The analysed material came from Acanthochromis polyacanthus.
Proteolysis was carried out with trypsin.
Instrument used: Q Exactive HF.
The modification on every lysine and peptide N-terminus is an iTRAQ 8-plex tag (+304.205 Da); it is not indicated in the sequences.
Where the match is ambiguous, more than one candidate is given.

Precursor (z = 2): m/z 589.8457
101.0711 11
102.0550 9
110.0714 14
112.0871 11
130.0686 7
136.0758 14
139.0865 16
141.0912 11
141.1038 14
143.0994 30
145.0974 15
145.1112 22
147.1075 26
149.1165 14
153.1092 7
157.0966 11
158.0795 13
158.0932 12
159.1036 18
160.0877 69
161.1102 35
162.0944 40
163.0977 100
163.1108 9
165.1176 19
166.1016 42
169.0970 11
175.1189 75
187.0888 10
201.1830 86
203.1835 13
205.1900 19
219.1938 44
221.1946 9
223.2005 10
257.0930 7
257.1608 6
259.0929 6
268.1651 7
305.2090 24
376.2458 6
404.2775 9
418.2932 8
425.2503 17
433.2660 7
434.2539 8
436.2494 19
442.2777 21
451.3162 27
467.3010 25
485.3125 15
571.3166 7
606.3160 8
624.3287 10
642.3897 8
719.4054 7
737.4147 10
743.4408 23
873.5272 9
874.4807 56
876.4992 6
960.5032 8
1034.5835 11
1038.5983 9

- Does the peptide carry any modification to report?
  None.

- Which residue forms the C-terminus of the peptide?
  Arginine, R.

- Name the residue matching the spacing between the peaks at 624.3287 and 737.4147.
  Between the peaks lies a gap of 113.0860, matching leucine or isoleucine (L/I), for which the residue mass is 113.0841.

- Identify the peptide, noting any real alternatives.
  1. MTSIPAVR (near certain)

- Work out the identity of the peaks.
  175.1189 (y1); 305.2090 (tag ion); 743.4408 (y7); 442.2777 (y4); 436.2494 (b1); 425.2503 (y4-NH3); 158.0932 (y1-NH3); 112.0871 (immonium R-NH3); 737.4147 (b4); 624.3287 (b3); 606.3160 (b3-H2O); 642.3897 (y6); 719.4054 (b4-H2O); 257.1608 (y2-NH3)

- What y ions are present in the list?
  y1, y4, y6 and y7.

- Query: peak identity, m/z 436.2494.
  Identity of m/z 436.2494: b1 - the first residue (M), charge 1+.

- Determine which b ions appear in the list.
  b1, b3 and b4.